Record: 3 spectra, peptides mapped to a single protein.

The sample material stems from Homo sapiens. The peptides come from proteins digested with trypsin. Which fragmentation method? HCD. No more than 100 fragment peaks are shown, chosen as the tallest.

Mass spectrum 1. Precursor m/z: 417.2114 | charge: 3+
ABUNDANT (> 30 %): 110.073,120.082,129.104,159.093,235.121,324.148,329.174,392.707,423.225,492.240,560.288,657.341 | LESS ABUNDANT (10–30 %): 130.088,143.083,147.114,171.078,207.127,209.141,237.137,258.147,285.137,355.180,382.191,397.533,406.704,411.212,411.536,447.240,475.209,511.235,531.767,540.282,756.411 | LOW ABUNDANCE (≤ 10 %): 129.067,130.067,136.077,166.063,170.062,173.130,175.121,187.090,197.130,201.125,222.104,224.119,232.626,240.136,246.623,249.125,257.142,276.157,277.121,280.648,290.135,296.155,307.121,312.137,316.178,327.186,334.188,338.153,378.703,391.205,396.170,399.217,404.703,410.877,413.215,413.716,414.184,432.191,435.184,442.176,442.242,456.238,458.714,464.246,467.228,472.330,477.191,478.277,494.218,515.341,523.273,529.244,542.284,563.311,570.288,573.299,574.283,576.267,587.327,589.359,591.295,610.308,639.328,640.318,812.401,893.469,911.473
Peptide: [Acetyl]-QWHVPHFEK (99%)
Assigned peaks:
657.341 → y5
423.225 → y3
235.121 → PH internal
110.073 → imm(H)
324.148 → WH internal
159.093 → imm(W)
560.288 → y4
329.174 → y5(2+)
120.082 → imm(F)
129.104 → y1-18
147.114 → y1
171.078 → b1
130.088 → y1-17
143.083 → a1
209.141 → HV-28 internal
237.137 → HV internal
756.411 → y6
447.240 → y7(2+)
411.536 → precursor-17(3+)
207.127 → PH-28 internal
511.235 → PHFE internal
258.147 → y2-18
285.137 → HF internal
411.212 → precursor-18(3+)
531.767 → y8-17(2+)
540.282 → y8(2+)
382.191 → PHF internal
639.328 → y5-18
276.157 → y2
640.318 → y5-17
197.130 → VP internal
396.170 → HFE-18 internal
280.648 → y4(2+)
249.125 → FE-28 internal
277.121 → FE internal
257.142 → HF-28 internal
414.184 → HFE internal
893.469 → y7
576.267 → b4-17
296.155 → WH-28 internal
494.218 → b3
334.188 → HVP internal
477.191 → b3-17

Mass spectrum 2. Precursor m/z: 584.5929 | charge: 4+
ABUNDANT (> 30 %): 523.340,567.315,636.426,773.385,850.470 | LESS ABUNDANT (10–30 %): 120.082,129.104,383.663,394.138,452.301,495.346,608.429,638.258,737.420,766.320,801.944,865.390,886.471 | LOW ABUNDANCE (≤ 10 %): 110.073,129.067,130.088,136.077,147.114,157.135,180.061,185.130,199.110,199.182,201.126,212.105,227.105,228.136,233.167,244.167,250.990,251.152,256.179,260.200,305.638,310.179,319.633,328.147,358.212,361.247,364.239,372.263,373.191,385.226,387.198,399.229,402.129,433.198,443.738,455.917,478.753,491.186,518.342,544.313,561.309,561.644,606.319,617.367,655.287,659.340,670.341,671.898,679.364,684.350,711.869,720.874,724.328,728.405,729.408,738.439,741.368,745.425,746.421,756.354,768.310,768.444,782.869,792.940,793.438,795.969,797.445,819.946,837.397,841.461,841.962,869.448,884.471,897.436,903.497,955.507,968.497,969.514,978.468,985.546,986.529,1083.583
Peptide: RVPVALPEMVRALSAQQQTLK (99%)
Assigned peaks:
850.470 → y15(2+)
523.340 → b5
567.315 → y15(3+)
636.426 → b6
737.420 → y13(2+)
801.944 → y14(2+)
608.429 → a6
120.082 → b2-17(2+)
495.346 → a5
886.471 → y8-17
129.104 → y1-18
452.301 → b4
147.114 → y1
841.962 → y15-17(2+)
544.313 → y10(2+)
157.135 → AL-28 internal
227.105 → PE internal
199.110 → PE-28 internal
443.738 → y8-17(2+)
185.130 → AL internal
130.088 → y1-17
617.367 → y5
793.438 → y14-18(2+)+i
841.461 → y15-18(2+)
903.497 → y8
361.247 → y3
671.898 → y12(2+)
745.425 → y6
260.200 → y2
256.179 → b2
792.940 → y14-18(2+)
795.969 → b15(2+)
728.405 → y6-17
201.126 → LS internal

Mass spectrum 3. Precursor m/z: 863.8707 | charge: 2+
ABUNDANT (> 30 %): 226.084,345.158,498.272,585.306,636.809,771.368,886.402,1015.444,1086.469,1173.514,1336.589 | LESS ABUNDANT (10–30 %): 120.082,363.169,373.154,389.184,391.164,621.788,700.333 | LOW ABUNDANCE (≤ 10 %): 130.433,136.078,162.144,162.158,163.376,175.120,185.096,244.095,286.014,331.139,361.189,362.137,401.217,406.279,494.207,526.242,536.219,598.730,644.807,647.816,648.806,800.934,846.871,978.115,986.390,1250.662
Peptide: [Acetyl]-SGGFYSAEDADSPPER (99%)
Assigned peaks:
1173.514 → y11
585.306 → y5
498.272 → y4
1015.444 → y9
1336.589 → y12
1086.469 → y10
226.084 → b3-18
771.368 → y7
886.402 → y8
373.154 → b4-18
120.082 → imm(F)
700.333 → y6
363.169 → a4
391.164 → b4
175.120 → y1
244.095 → b3
536.219 → b5-18
401.217 → y3
136.078 → imm(Y)
185.096 → SP internal

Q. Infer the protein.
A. Spermatogenesis-associated protein 20 (SPATA20, Q8TB22).

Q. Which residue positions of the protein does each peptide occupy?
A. QWHVPHFEK (325-333), SGGFYSAEDADSPPER (376-391), RVPVALPEMVRALSAQQQTLK (682-702).

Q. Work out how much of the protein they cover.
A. 6% coverage, from 46 of 786 residues.